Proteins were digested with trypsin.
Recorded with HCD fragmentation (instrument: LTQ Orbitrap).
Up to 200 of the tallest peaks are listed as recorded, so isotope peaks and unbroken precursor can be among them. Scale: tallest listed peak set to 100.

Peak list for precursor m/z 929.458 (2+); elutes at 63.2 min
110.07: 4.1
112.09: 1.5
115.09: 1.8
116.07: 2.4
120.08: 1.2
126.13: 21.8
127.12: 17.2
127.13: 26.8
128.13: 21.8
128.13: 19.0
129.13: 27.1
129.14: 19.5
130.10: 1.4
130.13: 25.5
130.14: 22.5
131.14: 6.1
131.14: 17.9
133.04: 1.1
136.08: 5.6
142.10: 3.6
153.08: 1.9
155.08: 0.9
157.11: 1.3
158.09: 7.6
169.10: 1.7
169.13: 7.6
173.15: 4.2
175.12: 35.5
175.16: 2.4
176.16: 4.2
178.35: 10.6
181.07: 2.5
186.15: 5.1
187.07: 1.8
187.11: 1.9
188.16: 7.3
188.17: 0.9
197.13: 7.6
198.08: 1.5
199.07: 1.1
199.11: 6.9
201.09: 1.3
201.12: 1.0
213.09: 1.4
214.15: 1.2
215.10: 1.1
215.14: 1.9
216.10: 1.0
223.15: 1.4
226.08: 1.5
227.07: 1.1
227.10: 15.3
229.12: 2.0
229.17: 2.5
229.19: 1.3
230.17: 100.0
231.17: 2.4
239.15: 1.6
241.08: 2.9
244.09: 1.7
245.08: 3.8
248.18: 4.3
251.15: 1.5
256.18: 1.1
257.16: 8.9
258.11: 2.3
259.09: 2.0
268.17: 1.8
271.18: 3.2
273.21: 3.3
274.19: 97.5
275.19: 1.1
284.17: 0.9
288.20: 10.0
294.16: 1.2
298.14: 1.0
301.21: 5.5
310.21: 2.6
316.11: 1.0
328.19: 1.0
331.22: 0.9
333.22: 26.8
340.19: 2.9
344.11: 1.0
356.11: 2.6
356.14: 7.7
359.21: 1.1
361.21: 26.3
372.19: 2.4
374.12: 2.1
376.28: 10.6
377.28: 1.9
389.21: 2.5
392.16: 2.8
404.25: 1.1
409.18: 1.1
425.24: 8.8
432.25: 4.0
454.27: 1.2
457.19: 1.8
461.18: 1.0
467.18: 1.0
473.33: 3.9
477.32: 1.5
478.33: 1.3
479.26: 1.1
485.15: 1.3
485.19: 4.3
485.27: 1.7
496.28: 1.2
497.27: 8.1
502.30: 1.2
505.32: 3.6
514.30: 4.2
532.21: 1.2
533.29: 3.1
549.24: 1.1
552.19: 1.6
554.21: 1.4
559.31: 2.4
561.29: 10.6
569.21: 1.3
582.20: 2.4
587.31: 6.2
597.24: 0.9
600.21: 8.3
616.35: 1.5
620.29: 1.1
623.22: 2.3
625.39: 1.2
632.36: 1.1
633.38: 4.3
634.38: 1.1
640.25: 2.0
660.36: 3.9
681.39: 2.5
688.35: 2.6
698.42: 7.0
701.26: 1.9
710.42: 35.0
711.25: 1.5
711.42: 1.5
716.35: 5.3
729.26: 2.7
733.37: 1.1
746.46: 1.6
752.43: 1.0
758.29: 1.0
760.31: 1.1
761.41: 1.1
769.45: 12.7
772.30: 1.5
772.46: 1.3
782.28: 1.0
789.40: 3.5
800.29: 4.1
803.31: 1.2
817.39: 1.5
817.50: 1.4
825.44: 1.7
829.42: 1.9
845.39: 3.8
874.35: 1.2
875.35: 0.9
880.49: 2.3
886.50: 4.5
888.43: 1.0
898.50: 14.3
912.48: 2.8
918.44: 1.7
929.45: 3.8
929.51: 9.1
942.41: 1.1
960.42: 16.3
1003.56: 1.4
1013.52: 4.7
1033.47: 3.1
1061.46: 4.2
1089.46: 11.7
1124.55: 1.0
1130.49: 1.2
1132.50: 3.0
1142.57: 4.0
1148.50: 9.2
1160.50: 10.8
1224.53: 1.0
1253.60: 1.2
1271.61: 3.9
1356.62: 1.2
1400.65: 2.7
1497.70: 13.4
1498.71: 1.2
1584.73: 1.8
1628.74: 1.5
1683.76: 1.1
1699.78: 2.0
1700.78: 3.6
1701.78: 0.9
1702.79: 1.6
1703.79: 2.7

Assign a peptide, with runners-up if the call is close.
[+229.1629]-MPEEEDEAPVLDVR - confident

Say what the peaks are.
112.09	imm R-NH3
126.13	reporter ion
127.12	reporter ion
127.13	reporter ion
128.13	reporter ion
128.13	reporter ion
129.13	reporter ion
129.14	reporter ion
130.13	reporter ion
130.14	reporter ion
131.14	reporter ion
131.14	reporter ion
157.11	y1-H2O
158.09	y1-NH3
169.10	internal AP
169.13	internal PV-CO
175.12	y1
187.11	internal DV-CO
197.13	internal PV
199.11	internal PE-CO
201.09	internal EA
201.12	internal LD-CO
215.10	internal DV
227.07	internal ED-H2O
227.10	internal PE
229.12	internal LD
230.17	intact tag
231.17	intact tag iso1
241.08	internal EE-H2O
245.08	internal ED
256.18	y2-H2O
257.16	y2-NH3
259.09	internal EE
268.17	internal APV
274.19	y2
275.19	y2 iso1
298.14	internal EAP
310.21	internal PVL
316.11	internal DEA
328.19	internal VLD
333.22	a1
356.11	internal EED-H2O
356.14	internal PEE
361.21	b1
372.19	y3-NH3
374.12	internal EED
389.21	y3
425.24	internal PVLD
485.19	internal PEEE
485.27	y4-NH3
502.30	y4
559.31	a3
587.31	b3
600.21	internal PEEED
681.39	y6-NH3
688.35	a4
698.42	y6
716.35	b4
729.26	internal PEEEDE
752.43	y7-NH3
769.45	y7
817.39	a5
845.39	b5
880.49	y8-H2O
898.50	y8
942.41	b6-H2O
960.42	b6
1013.52	y9
1061.46	a7
1089.46	b7
1124.55	y10-H2O
1132.50	a8
1142.57	y10
1160.50	b8
1253.60	y11-H2O
1271.61	y11
1356.62	b10
1400.65	y12
1497.70	y13
1498.71	y13 iso1
1584.73	b12